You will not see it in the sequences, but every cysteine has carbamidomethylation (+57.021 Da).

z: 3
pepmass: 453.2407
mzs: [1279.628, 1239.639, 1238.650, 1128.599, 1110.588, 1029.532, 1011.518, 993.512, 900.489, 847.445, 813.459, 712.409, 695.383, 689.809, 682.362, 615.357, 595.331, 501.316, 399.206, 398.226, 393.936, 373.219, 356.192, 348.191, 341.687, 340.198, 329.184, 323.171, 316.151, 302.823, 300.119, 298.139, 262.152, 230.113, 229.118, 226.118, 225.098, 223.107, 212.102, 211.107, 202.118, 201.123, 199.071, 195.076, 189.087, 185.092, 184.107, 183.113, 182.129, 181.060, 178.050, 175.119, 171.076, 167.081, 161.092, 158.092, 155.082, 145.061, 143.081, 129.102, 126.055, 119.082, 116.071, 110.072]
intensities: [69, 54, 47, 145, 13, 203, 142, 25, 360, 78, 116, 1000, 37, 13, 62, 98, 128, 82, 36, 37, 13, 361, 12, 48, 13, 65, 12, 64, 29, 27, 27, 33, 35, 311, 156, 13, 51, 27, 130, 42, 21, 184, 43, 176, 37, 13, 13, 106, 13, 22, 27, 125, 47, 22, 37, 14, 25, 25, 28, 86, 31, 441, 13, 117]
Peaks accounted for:
175.12: y1
373.22: y3
501.32: y4
615.36: y5
712.41: y6
813.46: y7
900.49: y8
1029.53: y9
1128.60: y10
230.11: b2
329.18: b3
158.09: y1-NH3
356.19: y3-NH3
695.38: y6-NH3
398.23: y7-H2O^2+
1011.52: y9-H2O
1110.59: y10-H2O
1238.65: y11-H2O
1239.64: y11-NH3
212.10: b2-H2O
202.12: a2
161.09: internal ST-CO
171.08: internal ST-H2O
189.09: internal ST
201.12: internal VE-CO
211.11: internal VE-H2O
229.12: internal VE
298.14: internal VES-H2O
316.15: internal VES
340.20: internal PNK
Proposed peptides:
1. TQVESTPNKPTR - 99%
Modified residues: none
Theoretical neutral mass: 1356.6997 Da
Intensity explained: 67%
Backbone bonds with an ion: 9 of 11
Measured neutral mass: 1356.700 Da
Order not shown by the fragments: T1-Q2, P10-T11

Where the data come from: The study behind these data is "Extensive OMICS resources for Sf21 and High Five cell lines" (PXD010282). Organisms in this study: Spodoptera frugiperda and Trichoplusia ni. Sample details: strain: Sf21; material: cells; extract: tryptic peptides, high pH reversed-phase prefractionated; method: MaxQuant Andromeda peak list, HCD FTMS. Proteolysis: trypsin. Fragment peaks have been charge-reduced to 1+ wherever their charge could be determined.